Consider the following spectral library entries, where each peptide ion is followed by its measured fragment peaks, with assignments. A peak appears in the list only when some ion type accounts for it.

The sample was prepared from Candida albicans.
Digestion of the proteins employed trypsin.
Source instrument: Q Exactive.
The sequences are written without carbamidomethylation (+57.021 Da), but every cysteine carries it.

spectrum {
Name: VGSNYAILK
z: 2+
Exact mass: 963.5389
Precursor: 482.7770
129.102 | 1.00 (a2+)
130.086 | 0.23 (y1-NH3+)
136.076 | 0.16 (immonium Y)
147.113 | 0.29 (y1+)
157.097 | 0.15 (b2+)
260.196 | 0.12 (y2+)
349.150 | 0.06 (int. NYA)
373.281 | 0.07 (y3+)
436.183 | 0.06 (int. SNYA)
444.318 | 0.08 (y4+)
607.382 | 0.10 (y5+)
808.457 | 0.25 (y7+)
847.467 | 0.06 (y8-H2O+)
865.475 | 0.42 (y8+)
}
Confidence: very strong

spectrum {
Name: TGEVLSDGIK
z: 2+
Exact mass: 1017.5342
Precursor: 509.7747
72.082 | 0.28 (immonium V)
74.061 | 0.10 (a1+)
84.045 | 0.08 (immonium E-H2O)
84.082 | 0.18 (immonium K-NH3)
86.097 | 1.00 (immonium L/I)
102.056 | 0.06 (immonium E)
129.103 | 0.27 (y1-H2O+)
131.082 | 0.05 (a2+)
147.113 | 0.10 (y1+)
159.077 | 0.13 (b2+)
288.120 | 0.07 (b3+)
519.279 | 0.05 (y5+)
632.362 | 0.08 (y6+)
731.424 | 0.05 (y7+)
}
Confidence: very strong

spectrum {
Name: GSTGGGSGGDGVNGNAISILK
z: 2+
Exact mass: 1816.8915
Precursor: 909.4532
129.102 | 0.10 (y1-H2O+)
147.112 | 0.08 (y1+)
242.185 | 0.07 (y2-H2O+)
260.196 | 0.21 (y2+)
373.286 | 0.11 (y3+)
460.312 | 0.52 (y4+)
573.399 | 0.13 (y5+)
644.437 | 0.26 (y6+)
815.493 | 0.23 (y8+)
929.545 | 1.00 (y9+)
1085.636 | 0.35 (y11+)
1314.718 | 0.26 (y14+)
}
Confidence: very strong

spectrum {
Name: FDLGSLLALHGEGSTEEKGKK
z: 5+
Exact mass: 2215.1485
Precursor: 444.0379
186.123 | 0.04 (int. KG)
195.087 | 0.03 (int. HG)
201.124 | 0.06 (int. SL)
251.149 | 0.05 (int. LH)
263.102 | 0.07 (b2+)
314.218 | 0.04 (y3-H2O+)
322.188 | 0.07 (int. ALH)
332.228 | 0.07 (y3+)
376.189 | 0.04 (b3+)
460.323 | 0.07 (y4+)
502.229 | 0.10 (b5-H2O+)
520.240 | 0.10 (b5+)
571.359 | 0.08 (y5-H2O+)
589.370 | 0.07 (y5+)
615.314 | 0.05 (b6-H2O+)
633.328 | 0.03 (b6+)
634.813 | 0.03 (y12-H2O++)
635.312 | 0.07 (y12-NH3++)
718.410 | 0.06 (y6+)
819.457 | 0.05 (y7+)
963.519 | 0.11 (y9+)
1131.556 | 0.05 (y11-H2O+)
1149.563 | 0.33 (y11+)
1268.623 | 0.14 (y12-H2O+)
1286.633 | 1.00 (y12+)
1399.721 | 0.15 (y13+)
1452.752 | 0.10 (y14-H2O+)
1470.740 | 0.48 (y14+)
1583.844 | 0.30 (y15+)
}
Confidence: very strong